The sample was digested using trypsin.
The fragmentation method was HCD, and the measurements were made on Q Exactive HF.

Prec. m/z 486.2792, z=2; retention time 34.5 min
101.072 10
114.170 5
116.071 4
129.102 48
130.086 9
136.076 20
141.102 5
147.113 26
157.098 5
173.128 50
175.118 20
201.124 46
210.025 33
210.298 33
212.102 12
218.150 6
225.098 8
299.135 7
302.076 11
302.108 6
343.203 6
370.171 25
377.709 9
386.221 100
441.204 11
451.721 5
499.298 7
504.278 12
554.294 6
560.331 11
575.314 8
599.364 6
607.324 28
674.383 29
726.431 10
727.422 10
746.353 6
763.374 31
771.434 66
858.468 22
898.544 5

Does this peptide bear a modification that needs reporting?
The answer is no.

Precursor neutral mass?
Using (m/z − 1.00728) × 2, the mass is 970.544 Da.

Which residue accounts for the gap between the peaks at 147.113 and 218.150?
The peaks are 71.037 apart, matching alanine (A) with residue mass 71.037.

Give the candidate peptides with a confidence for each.
ISPNTQIAK (0.99)

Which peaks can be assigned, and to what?
y7²⁺ = 386.221 | y7 = 771.434 | a2 = 173.128 | y1-H2O = 129.102 | b2 = 201.124 | y6 = 674.383 | y1 = 147.113 | y8 = 858.468 | int. PN = 212.102 | imm(Q) = 101.072 | y7-NH3²⁺ = 377.709 | y1-NH3 = 130.086 | int. SPN = 299.135 | y2 = 218.150 | int. PNTQI = 554.294

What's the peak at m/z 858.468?
m/z 858.468 is identified as y8, representing the last 8 residues (SPNTQIAK), charge 1+.

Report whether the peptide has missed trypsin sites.
No missed cleavages.

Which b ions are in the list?
b2.